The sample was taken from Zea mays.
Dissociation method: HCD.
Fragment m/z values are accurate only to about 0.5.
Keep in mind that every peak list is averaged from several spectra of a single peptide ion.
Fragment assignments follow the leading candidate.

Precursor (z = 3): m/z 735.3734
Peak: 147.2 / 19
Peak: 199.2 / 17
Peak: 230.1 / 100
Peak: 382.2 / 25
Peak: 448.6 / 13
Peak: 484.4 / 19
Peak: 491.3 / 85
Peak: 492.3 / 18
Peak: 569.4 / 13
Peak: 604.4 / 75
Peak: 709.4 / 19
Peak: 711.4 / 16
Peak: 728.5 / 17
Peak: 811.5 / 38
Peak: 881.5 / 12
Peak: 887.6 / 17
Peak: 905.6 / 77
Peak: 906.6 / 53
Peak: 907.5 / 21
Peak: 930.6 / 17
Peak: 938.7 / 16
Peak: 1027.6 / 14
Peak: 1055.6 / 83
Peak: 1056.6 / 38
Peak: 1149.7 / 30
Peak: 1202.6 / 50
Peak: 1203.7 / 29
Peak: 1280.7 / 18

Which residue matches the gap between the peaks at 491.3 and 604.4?
gap=113.1; residue=leucine or isoleucine (L/I); residue mass=113.1

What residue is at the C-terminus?
Lysine, symbol K.

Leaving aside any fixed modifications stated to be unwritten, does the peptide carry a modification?
None.

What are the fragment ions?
{"147.2": "y1 +K", "491.3": "y5", "604.4": "y6 +L", "905.6": "y9 +STL", "1149.7": "y11 +FP", "1280.7": "y12 +M", "938.7": "y17^2", "230.1": "b2 +DN", "811.5": "b7", "1055.6": "b9 +IM", "1202.6": "b10 +F", "887.6": "y9-H2O", "1027.6": "a9", "492.3": "y5 13C", "906.6": "y9 13C", "1056.6": "b9 13C", "1203.7": "b10 13C"}

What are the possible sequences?
DNVPFHTIMFPSTLLGTGEK
Confidence: 99%
Not ruled out: none

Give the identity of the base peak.
The signal at m/z 230.1 corresponds to b2, namely the first 2 residues (DN), charge 1+.

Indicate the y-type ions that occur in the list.
y1, y5, y6, y9, y11, y12 and y17.